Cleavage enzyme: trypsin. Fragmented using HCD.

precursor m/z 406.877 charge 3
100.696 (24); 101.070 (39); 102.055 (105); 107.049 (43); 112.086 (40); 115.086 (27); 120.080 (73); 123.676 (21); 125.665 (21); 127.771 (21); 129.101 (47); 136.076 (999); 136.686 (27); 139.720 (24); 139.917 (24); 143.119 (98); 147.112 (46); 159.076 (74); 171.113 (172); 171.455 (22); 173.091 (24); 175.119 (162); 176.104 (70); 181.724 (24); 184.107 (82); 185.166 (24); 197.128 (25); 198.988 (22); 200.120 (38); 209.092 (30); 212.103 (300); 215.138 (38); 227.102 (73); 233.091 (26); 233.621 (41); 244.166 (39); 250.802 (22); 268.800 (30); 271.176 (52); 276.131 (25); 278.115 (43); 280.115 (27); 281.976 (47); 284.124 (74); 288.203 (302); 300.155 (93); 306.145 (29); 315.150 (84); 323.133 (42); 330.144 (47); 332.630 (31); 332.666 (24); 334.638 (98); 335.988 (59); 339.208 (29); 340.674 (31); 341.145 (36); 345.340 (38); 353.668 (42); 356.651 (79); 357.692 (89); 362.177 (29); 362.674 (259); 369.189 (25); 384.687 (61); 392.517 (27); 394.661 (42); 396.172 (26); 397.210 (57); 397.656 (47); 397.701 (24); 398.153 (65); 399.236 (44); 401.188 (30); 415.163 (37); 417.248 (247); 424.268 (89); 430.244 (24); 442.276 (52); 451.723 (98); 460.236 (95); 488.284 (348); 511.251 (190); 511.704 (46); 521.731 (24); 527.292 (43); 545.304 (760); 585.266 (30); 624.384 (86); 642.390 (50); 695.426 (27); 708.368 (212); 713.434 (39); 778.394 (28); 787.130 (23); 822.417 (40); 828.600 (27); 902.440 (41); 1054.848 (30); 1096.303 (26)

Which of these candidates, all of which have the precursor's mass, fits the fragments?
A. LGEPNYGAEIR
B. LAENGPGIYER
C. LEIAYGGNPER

LGEPNYGAEIR, choice A.

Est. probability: 99%
Peaks accounted for:
m/z 175.119: y1+
m/z 288.203: y2+
m/z 417.248: y3+
m/z 488.284: y4+
m/z 545.304: y5+
m/z 708.368: y6+
m/z 822.417: y7+
m/z 460.236: y8++
m/z 171.113: b2+
m/z 300.155: b3+
m/z 397.210: b4+
m/z 511.251: b5+
m/z 271.176: y2-NH3+
m/z 399.236: y3-H2O+
m/z 200.120: y3-H2O++
m/z 527.292: y5-H2O+
m/z 902.440: y8-NH3+
m/z 451.723: y8-NH3++
m/z 143.119: a2+
m/z 184.107: int. PN-CO
m/z 209.092: int. EP-H2O
m/z 212.103: int. PN
m/z 227.102: int. EP
m/z 278.115: int. NY
m/z 284.124: int. GEP
m/z 323.133: int. EPN-H2O
m/z 341.145: int. EPN
m/z 102.055: E immonium
m/z 112.086: R-NH3 immonium
m/z 136.076: Y immonium